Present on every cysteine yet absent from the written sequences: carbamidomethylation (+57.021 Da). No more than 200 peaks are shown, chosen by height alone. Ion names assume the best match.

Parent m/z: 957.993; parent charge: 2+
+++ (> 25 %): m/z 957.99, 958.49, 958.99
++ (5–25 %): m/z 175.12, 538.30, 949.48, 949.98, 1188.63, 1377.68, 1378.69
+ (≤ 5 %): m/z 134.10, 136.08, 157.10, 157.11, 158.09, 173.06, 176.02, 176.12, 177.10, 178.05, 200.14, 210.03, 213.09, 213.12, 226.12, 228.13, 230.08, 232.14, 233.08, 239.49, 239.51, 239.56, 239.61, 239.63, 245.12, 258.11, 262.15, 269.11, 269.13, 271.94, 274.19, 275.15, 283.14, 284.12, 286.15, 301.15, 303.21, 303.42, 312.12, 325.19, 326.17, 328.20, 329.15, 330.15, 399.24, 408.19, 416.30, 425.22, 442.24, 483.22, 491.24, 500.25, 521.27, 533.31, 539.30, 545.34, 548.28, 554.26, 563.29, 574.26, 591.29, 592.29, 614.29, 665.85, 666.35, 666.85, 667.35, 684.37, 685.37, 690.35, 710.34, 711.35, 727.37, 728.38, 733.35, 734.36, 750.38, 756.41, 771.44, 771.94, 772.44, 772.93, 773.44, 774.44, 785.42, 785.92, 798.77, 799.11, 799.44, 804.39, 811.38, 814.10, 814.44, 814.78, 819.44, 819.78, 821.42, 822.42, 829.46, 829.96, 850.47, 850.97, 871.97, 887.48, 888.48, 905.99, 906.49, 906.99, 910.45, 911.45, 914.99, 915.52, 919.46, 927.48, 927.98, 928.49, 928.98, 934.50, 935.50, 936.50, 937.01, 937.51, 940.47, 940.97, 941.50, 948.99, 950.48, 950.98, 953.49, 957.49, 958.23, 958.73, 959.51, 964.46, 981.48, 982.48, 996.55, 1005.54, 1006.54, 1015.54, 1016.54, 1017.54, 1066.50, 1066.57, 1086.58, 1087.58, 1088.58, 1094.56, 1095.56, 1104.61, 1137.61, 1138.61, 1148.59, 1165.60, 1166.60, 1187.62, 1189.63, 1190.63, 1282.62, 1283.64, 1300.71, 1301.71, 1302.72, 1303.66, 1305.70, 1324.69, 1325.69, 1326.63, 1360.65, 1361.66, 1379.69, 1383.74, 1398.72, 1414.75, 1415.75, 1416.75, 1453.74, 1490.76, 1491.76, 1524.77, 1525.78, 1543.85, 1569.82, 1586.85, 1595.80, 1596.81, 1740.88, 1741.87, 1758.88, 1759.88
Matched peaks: y1 (175.12), y2 (262.15), y3 (425.22), y4 (538.30), y6 (750.38), y7 (821.42), y8 (934.50), y9 (1005.54), y10 (1104.61), y12 (1324.69), y13 (1453.74), y13^2+ (727.37), y14 (1524.77), y15 (1595.80), y16 (1758.88), b5 (591.29), b7 (811.38), b8 (910.45), b9 (981.48), b9^2+ (491.24), b10 (1094.56), b11 (1165.60), b13 (1377.68), b14 (1490.76), y1-H2O (157.11), y1-NH3 (158.09), y2-NH3 (245.12), y3-NH3 (408.19), y4-NH3 (521.27), y6-NH3 (733.35), y7-NH3 (804.39), y10-NH3 (1087.58), b5-NH3 (574.26), b9-NH3 (964.46), b11-NH3 (1148.59), b13-NH3 (1360.65), a5 (563.29), a9 (953.49), a10 (1066.57), a11 (1137.61), parent-H2O^2+ (948.99), parent-NH3^2+ (949.48), parent^2+ (957.99), int(PD) (213.09), int(AEG) (258.11), int(APD) (284.12), int(PDL) (326.17), int(AAEG) (329.15), imm(Y) (136.08), y1 M+1 (176.12), int(AAEG) M+1 (330.15), y4 M+1 (539.30), b5 M+1 (592.29), y6-NH3 M+1 (734.36), y7 M+1 (822.42), b8 M+1 (911.45), y8 M+1 (935.50), parent-NH3^2+ M+1 (949.98), parent-NH3^2+ M+2 (950.48), parent-NH3^2+ M+3 (950.98), parent^2+ M+1 (958.49), parent^2+ M+2 (958.99), b9 M+1 (982.48), y9 M+1 (1006.54), y10-NH3 M+1 (1088.58), b10 M+1 (1095.56), a11 M+1 (1138.61), b11 M+1 (1166.60), y12 M+1 (1325.69), b13-NH3 M+1 (1361.66), b13 M+1 (1378.69), b13 M+2 (1379.69), b14 M+1 (1491.76), y14 M+1 (1525.78), y15 M+1 (1596.81), y16 M+1 (1759.88)
Plausible peptides: {"RYAAEGYVAIAPDLYSR": "almost certain, 99%"}
Modifications: none
Molecular formula: C87H131N23O26
Calculated mass: 1913.9636 Da
Protein match: Dienelactone hydrolase-like enzyme (NITINOP_1987, A0A0S4KT57)
Order taken from the database: G6-Y7, P12-D13

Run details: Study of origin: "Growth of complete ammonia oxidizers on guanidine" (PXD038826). Sample source (organism): Candidatus Nitrospira inopinata. Proteomics of the comammox bacterium Nitrospira inopinata grown on guanidine or ammonium as sole substrate. The design compares protein expression between the two substrate treatments, with replicate cultures. Digestion was done with trypsin. Fragment spectra were generated by HCD and measured on Q Exactive HF.